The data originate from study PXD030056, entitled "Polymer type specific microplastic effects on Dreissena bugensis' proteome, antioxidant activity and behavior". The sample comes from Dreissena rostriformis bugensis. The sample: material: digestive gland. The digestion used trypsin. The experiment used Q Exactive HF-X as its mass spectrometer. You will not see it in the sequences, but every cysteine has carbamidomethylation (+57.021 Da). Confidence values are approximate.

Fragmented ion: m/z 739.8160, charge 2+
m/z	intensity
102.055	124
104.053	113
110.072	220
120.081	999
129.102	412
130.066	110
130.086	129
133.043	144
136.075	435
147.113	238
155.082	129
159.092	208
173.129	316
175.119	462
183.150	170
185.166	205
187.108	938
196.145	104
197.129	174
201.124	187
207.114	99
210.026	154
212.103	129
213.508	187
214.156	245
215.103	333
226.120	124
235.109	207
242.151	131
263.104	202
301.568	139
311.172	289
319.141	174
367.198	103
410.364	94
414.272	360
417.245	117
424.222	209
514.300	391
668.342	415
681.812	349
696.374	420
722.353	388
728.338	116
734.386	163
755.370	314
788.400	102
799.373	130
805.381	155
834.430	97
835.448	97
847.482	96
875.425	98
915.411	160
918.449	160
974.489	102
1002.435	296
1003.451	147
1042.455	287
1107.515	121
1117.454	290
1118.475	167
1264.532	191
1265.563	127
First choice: DVFDSCSPFGGYK
Confidence: very strong, 99%
Chemical formula: C66H91N15O22S
Calculated monoisotopic mass: 1477.6184 Da
Explained intensity: 39%
Backbone bonds with an ion: 9 of 12
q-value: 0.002
Protein match: aldehyde dehydrogenase (NAD(+)) (DPMN_103504, A0A9D4HA63)
Location: 477-489
Fragment ions: 120.081 -> immonium F; 187.108 -> a2; 136.075 -> immonium Y; 668.342 -> y6; 129.102 -> y1-18; 215.103 -> b2; 755.370 -> y7; 1002.435 -> y9; 1117.454 -> y10; 147.113 -> y1; 424.222 -> y4; 1264.532 -> y11; 915.411 -> y8; 133.043 -> immonium C(cam); 130.086 -> y1-17; 367.198 -> y3